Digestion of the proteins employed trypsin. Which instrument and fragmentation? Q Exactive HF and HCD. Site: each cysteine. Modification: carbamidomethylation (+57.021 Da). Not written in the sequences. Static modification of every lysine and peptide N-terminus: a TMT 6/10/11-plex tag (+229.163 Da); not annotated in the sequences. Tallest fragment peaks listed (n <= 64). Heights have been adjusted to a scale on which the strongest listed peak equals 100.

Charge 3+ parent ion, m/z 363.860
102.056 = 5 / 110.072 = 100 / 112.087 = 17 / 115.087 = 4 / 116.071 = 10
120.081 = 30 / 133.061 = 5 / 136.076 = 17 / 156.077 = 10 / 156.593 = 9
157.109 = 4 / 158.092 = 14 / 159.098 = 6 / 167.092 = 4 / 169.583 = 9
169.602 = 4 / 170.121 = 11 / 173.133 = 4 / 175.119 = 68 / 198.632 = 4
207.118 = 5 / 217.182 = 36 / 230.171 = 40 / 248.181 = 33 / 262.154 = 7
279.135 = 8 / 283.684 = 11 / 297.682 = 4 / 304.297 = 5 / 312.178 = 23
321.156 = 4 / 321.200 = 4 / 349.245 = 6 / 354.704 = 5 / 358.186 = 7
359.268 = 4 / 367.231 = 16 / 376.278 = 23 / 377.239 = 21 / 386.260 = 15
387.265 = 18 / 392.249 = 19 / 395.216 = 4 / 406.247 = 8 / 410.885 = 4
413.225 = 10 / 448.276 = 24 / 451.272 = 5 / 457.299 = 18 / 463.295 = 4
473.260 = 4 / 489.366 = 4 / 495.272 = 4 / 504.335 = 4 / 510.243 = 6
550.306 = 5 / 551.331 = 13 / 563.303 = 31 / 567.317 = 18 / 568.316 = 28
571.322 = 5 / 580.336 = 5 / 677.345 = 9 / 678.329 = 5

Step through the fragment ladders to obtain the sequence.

With m/z 363.860 and charge 3+, the precursor has a neutral mass of 1088.558 Da.

y series (read from the C-terminus; start 19.018, water plus a proton):
y1 175.119: +156.101 = R
y2 312.178: +137.059 = H
y3 413.225: +101.047 = T
What remains between the final y ion and the whole peptide (MH+)? 676.34 = a gap, left open

Start at 1.007 (a proton) and follow the b series from the N-terminus:
b1 377.239: +376.232 = F with the terminal +229.16
b2 448.276: +71.037 = A
b3 563.303: +115.027 = D
b4 677.345: +114.042 = N
What remains between the final b ion and the whole peptide (MH+, less water)? 394.21 = a gap, left open

Result: FADNTHR, 1088.557 Da (calculated).

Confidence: near certain, 98%
Annotation: 175.119 -> y1 | 312.178 -> y2 | 156.593 -> y2^2+ | 413.225 -> y3 | 207.118 -> y3^2+ | 377.239 -> b1 | 448.276 -> b2 | 563.303 -> b3 | 677.345 -> b4 | 157.109 -> y1-H2O | 158.092 -> y1-NH3 | 395.216 -> y3-H2O | 510.243 -> y4-NH3 | 349.245 -> a1 | 358.186 -> p-NH3^3+ | 110.072 -> imm(H) | 112.087 -> imm(R-NH3) | 120.081 -> imm(F) | 230.171 -> intact tag